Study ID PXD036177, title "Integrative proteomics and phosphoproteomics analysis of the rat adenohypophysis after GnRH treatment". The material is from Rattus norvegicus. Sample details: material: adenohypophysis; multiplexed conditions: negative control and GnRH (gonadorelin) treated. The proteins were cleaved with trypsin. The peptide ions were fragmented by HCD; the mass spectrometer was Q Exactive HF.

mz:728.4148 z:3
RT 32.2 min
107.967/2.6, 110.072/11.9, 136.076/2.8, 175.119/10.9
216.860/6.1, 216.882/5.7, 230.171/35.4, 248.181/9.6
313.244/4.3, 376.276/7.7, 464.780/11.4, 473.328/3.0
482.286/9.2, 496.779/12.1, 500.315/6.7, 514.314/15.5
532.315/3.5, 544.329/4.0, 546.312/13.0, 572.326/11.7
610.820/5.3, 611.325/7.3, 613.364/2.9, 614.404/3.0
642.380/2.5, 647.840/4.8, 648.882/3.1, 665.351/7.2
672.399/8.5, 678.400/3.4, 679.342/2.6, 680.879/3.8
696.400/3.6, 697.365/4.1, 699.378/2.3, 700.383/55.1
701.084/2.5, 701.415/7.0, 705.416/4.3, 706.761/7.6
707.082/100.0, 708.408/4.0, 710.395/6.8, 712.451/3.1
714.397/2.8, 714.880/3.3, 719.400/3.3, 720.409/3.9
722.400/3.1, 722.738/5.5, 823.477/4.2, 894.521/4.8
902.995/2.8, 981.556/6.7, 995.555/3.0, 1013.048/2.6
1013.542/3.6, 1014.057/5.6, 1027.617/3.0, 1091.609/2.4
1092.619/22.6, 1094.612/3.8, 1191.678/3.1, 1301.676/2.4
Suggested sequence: [TMT6plex]-M[Oxidation]K[TMT6plex]EEVPTALVEAHVR - 0.99
Modifications: a TMT 6/10/11-plex tag on the N-terminus, oxidation on M1 and a TMT 6/10/11-plex tag on K2; Precursor mass error: +1.8 ppm; Bonds covered: 9 of 14; Order not shown by the fragments: M1-E4, A12-V14
Matched peaks:
mz,ion
110.072,imm(H)
175.119,y1+
230.171,tag ion
482.286,y4+
496.779,b4++
546.312,b5++
611.325,y5+
680.879,b8++
707.082,parent-CH4SO+++
710.395,y6+
722.400,parent-H2O+++
722.738,parent-NH3+++
823.477,y7+
894.521,y8+
995.555,y9+
1027.617,b5-CH4SO+
1091.609,b5+
1092.619,y10+
1191.678,y11+